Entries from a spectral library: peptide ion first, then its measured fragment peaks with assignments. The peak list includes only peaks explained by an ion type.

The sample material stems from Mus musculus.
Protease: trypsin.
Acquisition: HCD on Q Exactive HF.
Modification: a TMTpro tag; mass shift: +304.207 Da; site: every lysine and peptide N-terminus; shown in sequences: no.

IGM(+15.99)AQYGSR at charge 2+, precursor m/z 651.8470
112.088 50 imm(R-NH3); 136.076 99 imm(Y); 158.093 65 y1-NH3; 175.120 180 y1
245.126 54 y2-NH3; 302.147 61 y3-NH3; 305.215 141 cleaved tag; 319.174 52 y3
390.304 181 a1; 418.300 132 b1; 465.211 99 y4-NH3; 475.323 48 b2
482.238 55 y4; 558.361 63 b3-CH4SO; 610.297 39 y5; 619.848 1000 precursor-CH4SO++
622.358 65 b3; 629.398 22 b4-CH4SO; 681.335 115 y6; 693.396 21 b4
757.459 86 b5-CH4SO; 764.372 41 y7-CH4SO; 821.395 213 y8-CH4SO; 1110.556 22 b8-H2O
Probability: 99%

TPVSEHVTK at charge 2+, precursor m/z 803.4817
110.072 119 imm(H); 237.136 43 int HV; 267.110 26 int EH; 284.162 42 int PVS
305.216 261 cleaved tag; 354.143 125 int SEH; 378.269 271 a1; 406.264 1000 b1
413.206 56 int PVSE; 451.322 393 y1; 453.212 83 int VSEH; 550.265 276 int PVSEH
552.371 856 y2; 574.392 131 a3; 600.854 84 y8++; 602.387 269 b3
649.334 219 int PVSEHV; 651.440 441 y3; 689.419 137 b4; 788.500 444 y4
790.469 71 a5; 794.477 44 precursor-H2O++; 800.452 90 b5-H2O; 818.463 378 b5
917.545 99 y5; 927.528 137 a6; 937.511 44 b6-H2O; 955.523 522 b6
1004.576 223 y6; 1026.600 93 a7; 1054.593 238 b7; 1155.640 70 b8
1182.684 45 y8-H2O; 1200.698 506 y8
Probability: 99%

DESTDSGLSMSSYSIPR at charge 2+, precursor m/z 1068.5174
175.120 152 y1; 255.147 247 y2-NH3; 272.173 315 y2; 420.243 277 b1
549.289 155 b2; 635.354 56 y5; 809.421 89 y7; 852.397 296 b5
922.450 70 y8-H2O; 939.428 63 b6; 996.449 191 b7; 1027.494 65 y9
1059.505 133 precursor-H2O++; 1109.533 158 b8; 1178.562 113 b9-H2O; 1197.599 90 y11
1284.633 1000 y12; 1587.737 206 y15; 1698.775 62 y16-H2O; 1716.785 434 y16
1733.748 63 b14-H2O
Probability: 99%

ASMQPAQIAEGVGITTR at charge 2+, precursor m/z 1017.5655
175.120 59 y1; 305.216 209 cleaved tag; 348.259 61 a1; 376.253 376 b1
377.216 48 y3; 463.286 220 b2; 547.322 63 y5; 566.333 56 a3
594.328 242 b3; 694.393 90 a4; 703.413 530 y7; 722.386 761 b4
890.477 61 b6; 903.493 86 y9; 1008.554 64 precursor-H2O++; 1009.043 90 precursor-NH3++
1131.620 80 b8; 1312.728 1000 y13; 1440.782 173 y14; 1571.822 151 y15
1658.855 244 y16
Probability: 90%

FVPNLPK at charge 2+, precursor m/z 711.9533
212.104 97 int PN; 305.215 357 cleaved tag; 325.188 77 int PNL; 424.289 255 a1
451.321 311 y1; 452.284 955 b1; 523.358 162 a2; 548.375 1000 y2
551.353 669 b2; 661.459 124 y3; 734.454 35 a4; 758.477 34 y4-NH3
762.450 218 b4; 775.502 56 y4; 847.541 72 a5; 855.528 27 y5-NH3
872.556 523 y5; 875.533 132 b5; 971.627 82 y6
Probability: 99%

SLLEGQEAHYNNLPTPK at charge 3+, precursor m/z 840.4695
102.056 30 imm(E); 110.072 568 imm(H); 136.076 25 imm(Y); 181.109 41 int AH-CO
186.088 57 int GQ; 209.104 37 int AH; 229.094 24 int NN; 273.136 42 int HY-CO
278.115 40 int YN; 301.131 60 int HY; 305.215 55 cleaved tag; 315.131 41 int EGQ
392.158 32 int YNN; 392.247 74 b1; 415.174 25 int HYN; 451.322 93 y1
505.333 117 b2; 529.218 45 int HYNN; 548.376 1000 y2; 618.418 237 b3
635.345 243 b9++; 649.424 79 y3; 716.877 85 b10++; 728.467 48 y4-H2O
746.478 531 y4; 747.459 214 b4; 773.899 117 b11++; 804.484 78 b5
822.408 54 b12-NH3++; 830.921 150 b12++; 859.562 51 y5; 887.464 50 b13++
904.547 25 a6; 932.543 149 b6; 1033.592 31 a7; 1061.586 266 b7
1087.650 25 y7; 1104.628 32 a8; 1132.623 388 b8; 1269.681 36 b9
Probability: 99%